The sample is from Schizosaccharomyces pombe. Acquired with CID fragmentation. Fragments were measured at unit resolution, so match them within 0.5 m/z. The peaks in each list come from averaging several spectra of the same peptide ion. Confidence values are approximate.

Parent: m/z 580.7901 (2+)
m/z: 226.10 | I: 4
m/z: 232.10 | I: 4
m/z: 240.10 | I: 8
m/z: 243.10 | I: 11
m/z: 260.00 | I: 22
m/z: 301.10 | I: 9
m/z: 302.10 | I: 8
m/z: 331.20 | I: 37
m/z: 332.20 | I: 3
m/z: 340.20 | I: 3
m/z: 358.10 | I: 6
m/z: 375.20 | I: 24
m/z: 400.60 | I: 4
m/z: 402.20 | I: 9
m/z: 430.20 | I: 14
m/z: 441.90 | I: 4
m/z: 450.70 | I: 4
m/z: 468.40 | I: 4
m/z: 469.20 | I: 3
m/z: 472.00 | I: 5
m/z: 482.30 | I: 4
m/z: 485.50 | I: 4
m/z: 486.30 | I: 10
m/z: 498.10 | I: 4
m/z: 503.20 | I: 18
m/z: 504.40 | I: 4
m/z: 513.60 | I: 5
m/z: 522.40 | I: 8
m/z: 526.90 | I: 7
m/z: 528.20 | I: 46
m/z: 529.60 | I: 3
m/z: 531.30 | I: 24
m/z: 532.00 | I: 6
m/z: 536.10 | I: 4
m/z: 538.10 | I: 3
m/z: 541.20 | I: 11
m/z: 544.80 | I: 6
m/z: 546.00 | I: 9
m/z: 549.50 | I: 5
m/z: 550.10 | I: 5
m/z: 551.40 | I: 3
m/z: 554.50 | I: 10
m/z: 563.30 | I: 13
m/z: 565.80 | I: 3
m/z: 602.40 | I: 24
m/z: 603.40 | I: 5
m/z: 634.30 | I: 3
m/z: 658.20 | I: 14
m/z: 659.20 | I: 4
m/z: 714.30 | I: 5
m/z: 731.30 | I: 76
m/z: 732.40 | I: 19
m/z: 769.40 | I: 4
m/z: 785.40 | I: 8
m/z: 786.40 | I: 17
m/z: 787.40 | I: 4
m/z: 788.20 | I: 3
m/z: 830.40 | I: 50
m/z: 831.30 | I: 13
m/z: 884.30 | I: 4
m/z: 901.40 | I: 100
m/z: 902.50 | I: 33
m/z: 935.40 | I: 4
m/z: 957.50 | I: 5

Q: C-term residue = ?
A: The residue is lysine (K).

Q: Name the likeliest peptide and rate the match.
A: VC[Carbamidomethyl]AVEVQGNGK (0.99)

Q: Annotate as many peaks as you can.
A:
a2	232.10
b2	260.00
y3-NH3	301.10
b3	331.20
y4-NH3	358.10
y4	375.20
a4	402.20
b4	430.20
y5	503.20
y5 isotope	504.40
y10 2+ or a5	531.30
b5-H2O	541.20
y6	602.40
y6 isotope	603.40
b6	658.20
b6 isotope	659.20
y7-NH3	714.30
y7	731.30
y7 isotope	732.40
b7-NH3	769.40
b7	786.40
b7 isotope	787.40
y8	830.40
y8 isotope	831.30
y9	901.40
y9 isotope	902.50
b9	957.50

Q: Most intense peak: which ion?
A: m/z 901.40 is identified as y9, representing the last 9 residues (AVEVQGNGK), charge 1+.

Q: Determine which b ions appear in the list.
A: b2, b3, b4, b6, b7 and b9.

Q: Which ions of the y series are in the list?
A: y4, y5, y6, y7, y8 and y9.